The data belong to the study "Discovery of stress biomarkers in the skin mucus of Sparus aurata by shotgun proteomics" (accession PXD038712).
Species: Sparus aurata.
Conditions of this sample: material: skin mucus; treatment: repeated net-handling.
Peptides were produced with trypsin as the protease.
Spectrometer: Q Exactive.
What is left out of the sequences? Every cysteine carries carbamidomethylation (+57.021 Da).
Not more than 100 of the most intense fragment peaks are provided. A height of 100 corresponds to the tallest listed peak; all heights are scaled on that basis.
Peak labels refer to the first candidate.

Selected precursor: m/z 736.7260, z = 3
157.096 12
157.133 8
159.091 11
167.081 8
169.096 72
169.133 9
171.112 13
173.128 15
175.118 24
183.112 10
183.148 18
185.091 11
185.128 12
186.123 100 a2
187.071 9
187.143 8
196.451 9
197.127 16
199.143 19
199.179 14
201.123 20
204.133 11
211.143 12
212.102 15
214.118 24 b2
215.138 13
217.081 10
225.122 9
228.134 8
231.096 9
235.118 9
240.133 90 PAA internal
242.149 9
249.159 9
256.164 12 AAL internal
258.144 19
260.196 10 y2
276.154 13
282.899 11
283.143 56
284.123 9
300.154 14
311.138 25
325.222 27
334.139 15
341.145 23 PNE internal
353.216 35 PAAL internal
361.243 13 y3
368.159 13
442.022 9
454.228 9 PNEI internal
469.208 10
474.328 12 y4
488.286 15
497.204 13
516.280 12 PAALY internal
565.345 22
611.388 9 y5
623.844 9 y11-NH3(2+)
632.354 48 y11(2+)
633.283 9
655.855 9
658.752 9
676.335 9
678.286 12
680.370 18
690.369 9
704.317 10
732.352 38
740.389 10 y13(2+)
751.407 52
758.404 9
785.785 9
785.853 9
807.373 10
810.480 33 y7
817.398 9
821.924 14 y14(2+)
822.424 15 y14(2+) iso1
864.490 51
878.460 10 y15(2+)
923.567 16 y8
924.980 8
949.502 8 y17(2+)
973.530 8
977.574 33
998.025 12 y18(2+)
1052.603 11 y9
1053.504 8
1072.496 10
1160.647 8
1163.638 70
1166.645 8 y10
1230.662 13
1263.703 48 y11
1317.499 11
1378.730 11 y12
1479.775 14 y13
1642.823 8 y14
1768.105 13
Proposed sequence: NVPAALYTDPNEIAQHLTLK, 99%
Modified residues: none
Molecular formula: C99H158N26O31
Precursor mass error: -1.1 ppm
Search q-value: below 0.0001
From protein: TIP41-like protein (TIPRL, A0A671TTM7)
Residues: 233-252
Stretches of unproven order: N1-V2, A14-Q15, L19-K20